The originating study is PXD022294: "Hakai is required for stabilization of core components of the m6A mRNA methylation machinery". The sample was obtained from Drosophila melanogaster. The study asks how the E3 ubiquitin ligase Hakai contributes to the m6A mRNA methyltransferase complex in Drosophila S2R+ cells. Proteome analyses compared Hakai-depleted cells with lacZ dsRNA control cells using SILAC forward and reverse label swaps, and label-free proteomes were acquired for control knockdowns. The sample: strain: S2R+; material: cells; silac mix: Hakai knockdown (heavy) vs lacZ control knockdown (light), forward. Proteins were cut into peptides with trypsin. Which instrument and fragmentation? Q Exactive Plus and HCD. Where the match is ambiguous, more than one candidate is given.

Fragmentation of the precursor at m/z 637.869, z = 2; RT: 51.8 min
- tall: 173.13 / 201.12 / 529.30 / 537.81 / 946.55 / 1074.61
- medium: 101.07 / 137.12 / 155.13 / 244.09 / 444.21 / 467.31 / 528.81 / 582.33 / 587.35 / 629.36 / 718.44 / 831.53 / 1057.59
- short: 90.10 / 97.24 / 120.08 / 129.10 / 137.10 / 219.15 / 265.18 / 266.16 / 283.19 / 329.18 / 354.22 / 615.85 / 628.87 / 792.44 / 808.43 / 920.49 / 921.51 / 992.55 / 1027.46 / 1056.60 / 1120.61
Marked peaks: 101.07 [Imm-Q]; 137.12 [y1-H2O]; 155.13 [y1]; 173.13 [a2]; 201.12 [b2]; 244.09 [int(QD)]; 265.18 [y2-H2O]; 266.16 [y2-NH3]; 283.19 [y2]; 329.18 [b3]; 354.22 [y3]; 444.21 [b4]; 467.31 [y4]; 528.81 [y9-H2O++]; 529.30 [y9-NH3++]; 537.81 [y9++]; 582.33 [y5]; 587.35 [y10++]; 628.87 [precursor-H2O++]; 629.36 [precursor-NH3++]; 718.44 [y6]; 808.43 [b7]; 831.53 [y7]; 921.51 [b8]; 946.55 [y8]; 992.55 [b9]; 1056.60 [y9-H2O]; 1057.59 [y9-NH3]; 1074.61 [y9]; 1120.61 [b10]
First choice: TVQDLK[Label:13C(6)15N(2)]DLAQK[Label:13C(6)15N(2)]
Confidence in the match: confident
Elemental formula: C42[13C]12H95N11[15N]4O19; Explained intensity: 91%; Bond coverage: 10 of 10; Neutral mass: 1273.723 Da